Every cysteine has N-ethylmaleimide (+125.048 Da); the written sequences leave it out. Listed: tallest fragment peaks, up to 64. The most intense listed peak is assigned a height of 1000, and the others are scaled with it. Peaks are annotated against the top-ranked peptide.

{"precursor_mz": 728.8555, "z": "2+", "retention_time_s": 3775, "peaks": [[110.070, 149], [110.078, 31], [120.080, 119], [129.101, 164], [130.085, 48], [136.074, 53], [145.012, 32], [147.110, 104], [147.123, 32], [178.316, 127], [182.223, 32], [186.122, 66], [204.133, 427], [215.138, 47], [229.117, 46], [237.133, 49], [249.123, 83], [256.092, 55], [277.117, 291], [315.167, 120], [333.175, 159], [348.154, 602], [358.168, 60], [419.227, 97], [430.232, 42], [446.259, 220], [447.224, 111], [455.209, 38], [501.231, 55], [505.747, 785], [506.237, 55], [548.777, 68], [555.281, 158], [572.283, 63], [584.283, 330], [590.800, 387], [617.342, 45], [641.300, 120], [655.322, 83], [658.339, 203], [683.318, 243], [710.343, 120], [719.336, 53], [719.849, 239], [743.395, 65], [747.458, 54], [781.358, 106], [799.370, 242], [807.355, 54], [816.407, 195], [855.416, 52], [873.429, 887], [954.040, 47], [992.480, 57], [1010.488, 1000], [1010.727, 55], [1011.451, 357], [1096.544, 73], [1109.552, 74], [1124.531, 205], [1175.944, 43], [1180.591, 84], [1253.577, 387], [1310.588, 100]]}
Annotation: {"y10": 1010.49, "y9": 873.43, "y10(2+)": 505.75, "b3": 348.15, "y2": 204.13, "y12(2+)": 590.80, "b12": 1253.58, "b10": 1011.45, "b5": 584.28, "b2": 277.12, "b8": 799.37, "precursor-H2O(2+)": 719.85, "y4": 446.26, "b11": 1124.53, "y6": 658.34, "y8": 816.41, "y1-H2O": 129.10, "y3": 333.18, "y11(2+)": 555.28, "Imm-H": 110.07, "y3-H2O": 315.17, "b6": 641.30, "Imm-F": 120.08, "b4": 447.22, "b8-H2O": 781.36, "y1": 147.11, "b13": 1310.59, "a4": 419.23, "y12": 1180.59, "a2": 249.12, "y13(2+)": 655.32, "y11": 1109.55, "a11": 1096.54, "y2-H2O": 186.12, "y10-H2O": 992.48, "y9-H2O": 855.42, "int VH": 237.13, "y1-NH3": 130.09, "int DI": 229.12, "int PDIE": 455.21}
Plausible peptides:
* FEAVHGSAPDIEGK [99%]
Elemental formula: C64H97N17O22 | Calculated mass: 1455.6994 Da | Error: -2.0 ppm | Bond coverage: 11 of 13 | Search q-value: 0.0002 | Residues the ladder does not order: S7-A8, P9-D10

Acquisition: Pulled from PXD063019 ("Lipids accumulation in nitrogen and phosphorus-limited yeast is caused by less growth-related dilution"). Species in the dataset: Yarrowia lipolytica and Rhodotorula toruloides. Experimental condition: strain: IFO0880; material: cells; method: label-free data-dependent acquisition, Orbitrap Fusion Lumos. The sample was digested using trypsin. The method of fragmentation was HCD.